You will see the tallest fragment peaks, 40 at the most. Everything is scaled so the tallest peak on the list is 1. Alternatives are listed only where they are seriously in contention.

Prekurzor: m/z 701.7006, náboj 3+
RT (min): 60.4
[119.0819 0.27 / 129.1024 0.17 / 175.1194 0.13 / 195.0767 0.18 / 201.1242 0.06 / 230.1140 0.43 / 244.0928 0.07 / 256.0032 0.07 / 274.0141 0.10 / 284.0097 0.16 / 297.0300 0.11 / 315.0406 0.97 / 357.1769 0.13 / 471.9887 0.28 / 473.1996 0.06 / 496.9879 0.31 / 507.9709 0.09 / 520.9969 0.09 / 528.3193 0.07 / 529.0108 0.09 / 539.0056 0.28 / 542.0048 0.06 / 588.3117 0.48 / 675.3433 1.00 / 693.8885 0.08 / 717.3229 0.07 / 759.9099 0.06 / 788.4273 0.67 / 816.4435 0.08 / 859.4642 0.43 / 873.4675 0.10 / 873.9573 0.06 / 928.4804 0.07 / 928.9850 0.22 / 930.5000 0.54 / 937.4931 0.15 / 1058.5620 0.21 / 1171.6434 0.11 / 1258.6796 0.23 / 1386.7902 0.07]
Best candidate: TQQDLMKSLQAALSGNLER (prob. 0.99)
PTMs: none | Precursor error: +0.5 ppm | Explained intensity: 59% | Bond coverage: 13 of 18 | Organism: Homo sapiens | Precursor neutral mass: 2102.080 Da | Residues the ladder does not order: T1-Q2, L5-M6, G15-E18
Assignments: 175.1194 -> y1, 201.1242 -> internal SL, 230.1140 -> b2, 244.0928 -> internal QD, 357.1769 -> internal QDL, 473.1996 -> b4, 588.3117 -> y5, 675.3433 -> y6, 693.8885 -> y13^2, 717.3229 -> b6, 788.4273 -> y7, 859.4642 -> y8, 873.4675 -> y16^2, 928.9850 -> y17-NH3^2, 930.5000 -> y9, 937.4931 -> y17^2, 1058.5620 -> y10, 1171.6434 -> y11, 1258.6796 -> y12

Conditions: The sample derives from Homo sapiens. The protease used was trypsin. Fragmentation method: HCD.